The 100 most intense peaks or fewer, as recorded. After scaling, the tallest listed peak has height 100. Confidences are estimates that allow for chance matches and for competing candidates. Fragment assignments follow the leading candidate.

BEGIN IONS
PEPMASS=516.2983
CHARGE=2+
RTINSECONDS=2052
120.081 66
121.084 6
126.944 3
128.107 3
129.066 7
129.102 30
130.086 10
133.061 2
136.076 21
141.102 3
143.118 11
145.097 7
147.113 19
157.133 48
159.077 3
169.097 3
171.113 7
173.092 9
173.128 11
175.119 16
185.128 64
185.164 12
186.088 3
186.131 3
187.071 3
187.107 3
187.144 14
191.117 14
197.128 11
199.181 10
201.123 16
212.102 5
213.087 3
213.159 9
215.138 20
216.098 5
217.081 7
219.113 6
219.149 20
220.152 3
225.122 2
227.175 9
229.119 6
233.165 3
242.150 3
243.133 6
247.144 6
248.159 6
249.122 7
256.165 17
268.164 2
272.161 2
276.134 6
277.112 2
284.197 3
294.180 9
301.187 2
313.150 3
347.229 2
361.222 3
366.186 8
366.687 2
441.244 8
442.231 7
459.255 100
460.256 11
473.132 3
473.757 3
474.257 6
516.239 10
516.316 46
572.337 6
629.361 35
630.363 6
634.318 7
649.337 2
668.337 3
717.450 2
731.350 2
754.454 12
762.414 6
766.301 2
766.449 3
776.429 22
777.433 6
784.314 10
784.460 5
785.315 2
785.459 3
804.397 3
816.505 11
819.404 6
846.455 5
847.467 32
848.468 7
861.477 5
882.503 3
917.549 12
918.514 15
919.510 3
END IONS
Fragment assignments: 120.081 -> Imm-F, 121.084 -> Imm-F isotope, 129.102 -> y1-H2O+, 130.086 -> y1-NH3+, 143.118 -> int. GI-CO, 147.113 -> y1+, 157.133 -> a2+, 171.113 -> int. GI, 185.128 -> b2+, 186.131 -> b2+ isotope, 191.117 -> int. AF-CO, 212.102 -> int. PN, 216.098 -> int. NT, 219.113 -> int. AF, 248.159 -> y2+, 256.165 -> b3+, 268.164 -> int. GIP, 276.134 -> int. AFG, 313.150 -> int. PNT, 441.244 -> y4-H2O+, 442.231 -> y4-NH3+, 459.255 -> y4+, 460.256 -> y4+ isotope, 572.337 -> y5+, 629.361 -> y6+, 630.363 -> y6+ isotope, 776.429 -> y7+, 777.433 -> y7+ isotope, 847.467 -> y8+, 848.468 -> y8+ isotope
Peptide: LAAFGIPNTK
Probability: 0.99
Formula: C48H78N12O13 | Theoretical neutral mass: 1030.5811 Da | Mass error: +0.9 ppm | Explained intensity: 54% | Residues the ladder does not order: L1-A2, P7-N8

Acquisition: Proteins were subjected to digestion with trypsin. Method used for fragmentation: HCD.